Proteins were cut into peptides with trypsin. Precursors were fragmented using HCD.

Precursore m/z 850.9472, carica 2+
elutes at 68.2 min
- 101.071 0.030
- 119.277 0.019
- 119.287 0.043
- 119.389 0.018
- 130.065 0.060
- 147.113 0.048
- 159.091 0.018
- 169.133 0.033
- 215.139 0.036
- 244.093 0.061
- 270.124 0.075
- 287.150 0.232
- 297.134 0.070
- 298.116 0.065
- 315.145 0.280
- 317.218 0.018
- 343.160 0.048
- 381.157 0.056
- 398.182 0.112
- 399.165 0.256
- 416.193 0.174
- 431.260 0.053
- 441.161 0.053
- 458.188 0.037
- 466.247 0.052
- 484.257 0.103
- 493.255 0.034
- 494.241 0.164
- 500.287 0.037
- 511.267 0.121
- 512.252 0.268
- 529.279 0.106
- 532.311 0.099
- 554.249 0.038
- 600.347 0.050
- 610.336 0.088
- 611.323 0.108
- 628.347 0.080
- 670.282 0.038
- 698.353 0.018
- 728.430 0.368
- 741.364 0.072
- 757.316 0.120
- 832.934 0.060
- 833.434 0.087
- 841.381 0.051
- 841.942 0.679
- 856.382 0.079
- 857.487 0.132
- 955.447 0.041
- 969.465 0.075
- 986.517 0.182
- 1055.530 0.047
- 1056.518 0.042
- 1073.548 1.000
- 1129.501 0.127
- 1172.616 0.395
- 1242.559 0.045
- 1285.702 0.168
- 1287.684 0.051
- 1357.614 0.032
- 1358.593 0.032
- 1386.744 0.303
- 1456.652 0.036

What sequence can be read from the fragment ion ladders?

Precursor m/z = 850.9472, charge = 2+, neutral mass = 1699.880 Da.

y ladder, starting at 19.018 for water plus a proton, read from the C-terminus:
y1 147.113: +128.095 = K
y3 317.218: +170.105 = a gap consistent with A + V, or G + L/I
y4 431.260: +114.042 = N
y5 532.311: +101.051 = T
y7 728.430: +196.119 = a gap consistent with P + V
y9 986.517: +258.087 = tentatively E + E
y10 1073.548: +87.031 = S
y11 1172.616: +99.068 = V
y12 1285.702: +113.086 = L/I
y13 1386.744: +101.042 = T
The last y ion falls 314.14 short of MH+, which corresponds to a gap consistent with Q + W

b series (read from the N-terminus; start 1.007, a proton):
b2 315.145: +314.138 = a gap consistent with Q + W
b3 416.193: +101.048 = T
b4 529.279: +113.086 = L/I
b5 628.347: +99.068 = V

Combined: [314.138 Da]TLVS[258.087 Da][196.119 Da]TN[170.105 Da]K. These steps give only the mass of each gap. L is written for L/I.

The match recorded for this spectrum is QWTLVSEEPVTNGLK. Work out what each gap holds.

The gap of 314.138 is QW, calculated 314.138.
The gap of 258.087 is EE, calculated 258.085.
The gap of 196.119 is PV, calculated 196.121.
The gap of 170.105 is GL, calculated 170.106.
Total: 1699.878 Da calculated, 1699.880 Da from the precursor.

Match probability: 0.99
What each peak is: 101.071 [a1] | 147.113 [y1] | 159.091 [immonium W] | 215.139 [int(TL)] | 287.150 [a2] | 297.134 [b2-H2O] | 298.116 [b2-NH3] | 315.145 [b2] | 317.218 [y3] | 398.182 [b3-H2O] | 399.165 [b3-NH3] | 416.193 [b3] | 431.260 [y4] | 500.287 [int(WTLV)] | 511.267 [b4-H2O] | 512.252 [b4-NH3] | 529.279 [b4] | 532.311 [y5] | 600.347 [a5] | 610.336 [b5-H2O] | 611.323 [b5-NH3] | 628.347 [b5] | 698.353 [b6-NH3] | 728.430 [y7] | 841.942 [precursor-H2O^2] | 955.447 [b8-H2O] | 986.517 [y9] | 1055.530 [y10-H2O] | 1056.518 [y10-NH3] | 1073.548 [y10] | 1172.616 [y11] | 1285.702 [y12] | 1386.744 [y13]